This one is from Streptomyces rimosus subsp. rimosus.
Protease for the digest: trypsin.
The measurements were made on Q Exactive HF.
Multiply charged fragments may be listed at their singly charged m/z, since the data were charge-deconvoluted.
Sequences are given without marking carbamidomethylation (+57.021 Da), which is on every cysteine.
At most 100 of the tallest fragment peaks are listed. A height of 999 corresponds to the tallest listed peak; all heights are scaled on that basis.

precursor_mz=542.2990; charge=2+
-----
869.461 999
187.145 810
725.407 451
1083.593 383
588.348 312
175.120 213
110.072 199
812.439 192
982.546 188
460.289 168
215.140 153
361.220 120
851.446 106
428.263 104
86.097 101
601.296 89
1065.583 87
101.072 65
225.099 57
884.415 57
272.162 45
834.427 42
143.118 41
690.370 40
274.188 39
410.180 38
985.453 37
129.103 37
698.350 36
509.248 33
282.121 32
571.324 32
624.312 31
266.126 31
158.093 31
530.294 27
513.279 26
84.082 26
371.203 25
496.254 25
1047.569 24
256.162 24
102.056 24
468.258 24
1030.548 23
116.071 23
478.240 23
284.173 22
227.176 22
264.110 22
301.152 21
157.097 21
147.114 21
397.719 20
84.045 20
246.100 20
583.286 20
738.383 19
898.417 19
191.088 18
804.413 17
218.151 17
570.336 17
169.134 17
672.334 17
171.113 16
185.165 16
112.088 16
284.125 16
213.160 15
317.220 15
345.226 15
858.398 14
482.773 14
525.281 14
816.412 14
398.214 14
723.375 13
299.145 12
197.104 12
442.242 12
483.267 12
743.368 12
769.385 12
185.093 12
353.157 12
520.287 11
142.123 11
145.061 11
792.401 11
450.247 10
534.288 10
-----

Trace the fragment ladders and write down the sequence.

Precursor m/z 542.2990 at 2+ works out to 1082.583 Da neutral mass.

From the C-terminus, the y series, with water plus one proton (19.018) as its origin:
y1 175.120: +156.102 = R
y2 274.188: +99.068 = V
y3 361.220: +87.032 = S
y4 460.289: +99.069 = V
y5 588.348: +128.059 = Q
y6 725.407: +137.059 = H
y7 812.439: +87.032 = S
y8 869.461: +57.022 = G
y9 982.546: +113.085 = L/I
From the end of the y ladder to the whole peptide (MH+): 101.04 = T

The b-ion series, read from the N-terminus, with a start of 1.007 (one proton):
b2 215.140: +214.133 = a gap that could be L/I + T
b3 272.162: +57.022 = G
b5 496.254: +224.092 = a gap that could be H + S
b6 624.312: +128.058 = Q
b7 723.375: +99.063 = V
MH+ less water exceeds the last b ion by 342.21, corresponding to a stretch of undetermined residues

The peptide TLGSHQVSVR is the match, with a theoretical mass of 1082.583 Da. Note that the steps do not separate L from I.

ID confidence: firm, 99%
Fragment matches: 84.045: Q-NH3 immonium, 86.097: L/I immonium, 101.072: Q immonium, 110.072: H immonium, 112.088: R-NH3 immonium, 143.118: LG-CO internal, 145.061: GS internal, 158.093: y1-NH3, 171.113: LG internal, 175.120: y1, 187.145: a2, 197.104: SH-CO internal, 215.140: b2, 225.099: SH internal, 264.110: GSH-H2O internal, 266.126: HQ internal, 272.162: b3, 274.188: y2, 282.121: GSH internal, 353.157: SHQ internal, 361.220: y3, 397.719: y7-H2O 2+, 398.214: y7-NH3 2+, 410.180: GSHQ internal, 460.289: y4, 468.258: a5, 478.240: b5-H2O, 482.773: y9-H2O 2+, 483.267: y9-NH3 2+, 496.254: b5, 570.336: y5-H2O, 571.324: y5-NH3, 588.348: y5, 624.312: b6, 723.375: b7, 725.407: y6, 792.401: b8-H2O, 812.439: y7, 851.446: y8-H2O, 869.461: y8, 982.546: y9, 1083.593: precursor